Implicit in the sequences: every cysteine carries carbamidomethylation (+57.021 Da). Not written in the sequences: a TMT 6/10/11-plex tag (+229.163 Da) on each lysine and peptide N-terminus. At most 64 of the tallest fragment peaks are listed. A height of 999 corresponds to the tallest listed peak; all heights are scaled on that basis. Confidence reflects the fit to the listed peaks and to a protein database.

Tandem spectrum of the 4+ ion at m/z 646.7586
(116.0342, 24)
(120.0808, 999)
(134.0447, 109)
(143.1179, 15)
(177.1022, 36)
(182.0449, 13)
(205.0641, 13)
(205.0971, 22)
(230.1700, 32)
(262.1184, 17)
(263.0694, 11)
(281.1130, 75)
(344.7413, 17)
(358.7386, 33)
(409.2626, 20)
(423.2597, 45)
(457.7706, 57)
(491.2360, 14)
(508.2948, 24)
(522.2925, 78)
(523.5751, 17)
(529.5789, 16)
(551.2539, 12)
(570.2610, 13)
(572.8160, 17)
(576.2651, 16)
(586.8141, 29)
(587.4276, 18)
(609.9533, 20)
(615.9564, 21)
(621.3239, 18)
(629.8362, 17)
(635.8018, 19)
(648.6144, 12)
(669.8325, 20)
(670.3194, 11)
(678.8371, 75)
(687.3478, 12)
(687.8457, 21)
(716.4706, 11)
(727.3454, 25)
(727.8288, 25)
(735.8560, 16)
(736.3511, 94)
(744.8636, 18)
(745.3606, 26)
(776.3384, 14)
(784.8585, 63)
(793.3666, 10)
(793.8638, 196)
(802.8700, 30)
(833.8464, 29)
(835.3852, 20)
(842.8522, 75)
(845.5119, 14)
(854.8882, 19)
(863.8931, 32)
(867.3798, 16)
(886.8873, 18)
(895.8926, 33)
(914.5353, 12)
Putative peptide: KEES(ph)EES(ph)DDDM(ox)GFGLFD 0.99
Mods: phosphorylation on S4, phosphorylation on S7 and oxidation on M11
Monoisotopic mass: 2583.0055 Da
Precursor error: -0.1 ppm
Observed mass: 2583.005 Da
Identified fragments:
(116.0342, 24) "y1-H2O"
(120.0808, 999) "imm. F"
(134.0447, 109) "y1"
(143.1179, 15) "?"
(177.1022, 36) "int GF-CO"
(182.0449, 13) "?"
(205.0641, 13) "int M(ox)G"
(205.0971, 22) "int GF"
(230.1700, 32) "whole tag"
(262.1184, 17) "int GFG"
(263.0694, 11) "int DM(ox)"
(281.1130, 75) "y2"
(344.7413, 17) "?"
(358.7386, 33) "b2++"
(409.2626, 20) "?"
(423.2597, 45) "b3++"
(457.7706, 57) "b4-H3PO4++"
(491.2360, 14) "?"
(508.2948, 24) "?"
(522.2925, 78) "b5-H3PO4++"
(523.5751, 17) "?"
(529.5789, 16) "?"
(551.2539, 12) "?"
(570.2610, 13) "?"
(572.8160, 17) "?"
(576.2651, 16) "?"
(586.8141, 29) "b6-H3PO4++"
(587.4276, 18) "b1"
(609.9533, 20) "?"
(615.9564, 21) "?"
(621.3239, 18) "?"
(629.8362, 17) "?"
(635.8018, 19) "b6++"
(648.6144, 12) "?"
(669.8325, 20) "?"
(670.3194, 11) "?"
(678.8371, 75) "?"
(687.3478, 12) "?"
(687.8457, 21) "?"
(716.4706, 11) "b2"
(727.3454, 25) "?"
(727.8288, 25) "b8-H3PO4++"
(735.8560, 16) "?"
(736.3511, 94) "?"
(744.8636, 18) "?"
(745.3606, 26) "?"
(776.3384, 14) "?"
(784.8585, 63) "?"
(793.3666, 10) "?"
(793.8638, 196) "?"
(802.8700, 30) "?"
(833.8464, 29) "?"
(835.3852, 20) "?"
(842.8522, 75) "b10-H3PO4++"
(845.5119, 14) "b3"
(854.8882, 19) "?"
(863.8931, 32) "?"
(867.3798, 16) "?"
(886.8873, 18) "?"
(895.8926, 33) "?"
(914.5353, 12) "b4-H3PO4"

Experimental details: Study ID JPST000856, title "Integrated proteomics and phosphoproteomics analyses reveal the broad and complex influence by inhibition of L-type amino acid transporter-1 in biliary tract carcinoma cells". Species: Homo sapiens. Enzymatic digestion was performed using trypsin. Instrument = Q Exactive.